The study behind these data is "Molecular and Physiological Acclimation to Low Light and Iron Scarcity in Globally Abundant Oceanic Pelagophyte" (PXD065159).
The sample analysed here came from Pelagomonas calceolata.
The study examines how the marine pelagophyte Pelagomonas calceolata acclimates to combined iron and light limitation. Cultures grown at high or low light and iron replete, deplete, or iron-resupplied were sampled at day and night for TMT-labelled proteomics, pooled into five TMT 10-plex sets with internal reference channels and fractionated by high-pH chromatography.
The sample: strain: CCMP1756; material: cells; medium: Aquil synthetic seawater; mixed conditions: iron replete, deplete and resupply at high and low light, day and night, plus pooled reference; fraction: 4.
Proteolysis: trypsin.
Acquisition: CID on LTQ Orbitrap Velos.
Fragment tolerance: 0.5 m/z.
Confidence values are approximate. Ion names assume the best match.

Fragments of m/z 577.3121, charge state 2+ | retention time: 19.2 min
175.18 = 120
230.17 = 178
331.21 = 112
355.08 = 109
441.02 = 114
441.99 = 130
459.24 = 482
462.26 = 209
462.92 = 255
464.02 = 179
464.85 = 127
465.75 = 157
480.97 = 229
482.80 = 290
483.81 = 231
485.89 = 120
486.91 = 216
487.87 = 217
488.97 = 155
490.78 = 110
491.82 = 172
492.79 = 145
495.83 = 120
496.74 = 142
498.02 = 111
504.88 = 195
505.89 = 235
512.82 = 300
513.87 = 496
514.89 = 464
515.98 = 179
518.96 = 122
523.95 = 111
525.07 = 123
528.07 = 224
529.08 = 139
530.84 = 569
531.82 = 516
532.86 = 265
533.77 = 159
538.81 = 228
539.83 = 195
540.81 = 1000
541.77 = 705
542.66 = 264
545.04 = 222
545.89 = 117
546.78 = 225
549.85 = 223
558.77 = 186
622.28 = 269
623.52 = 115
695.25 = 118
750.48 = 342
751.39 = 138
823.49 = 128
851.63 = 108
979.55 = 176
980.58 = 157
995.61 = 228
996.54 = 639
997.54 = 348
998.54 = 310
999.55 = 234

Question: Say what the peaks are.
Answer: y1 175.18, y5 695.25, y6 823.49, b1 331.21, b2 459.24, b3 622.28, b4 750.48, b6 979.55, b4 isotope 751.39

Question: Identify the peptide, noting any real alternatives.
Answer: (tmt)-TQYQTQR
How sure: 0.99
Alternative assignments: -

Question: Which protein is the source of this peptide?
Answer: RanBP2-type domain-containing protein (PCAL00307_LOCUS17910, A0A7S4EBX6), residues 432 to 438; number of other genes with the same peptide: 1.

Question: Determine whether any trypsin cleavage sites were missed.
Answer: Count: 0.

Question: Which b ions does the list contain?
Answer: b1, b2, b3, b4 and b6.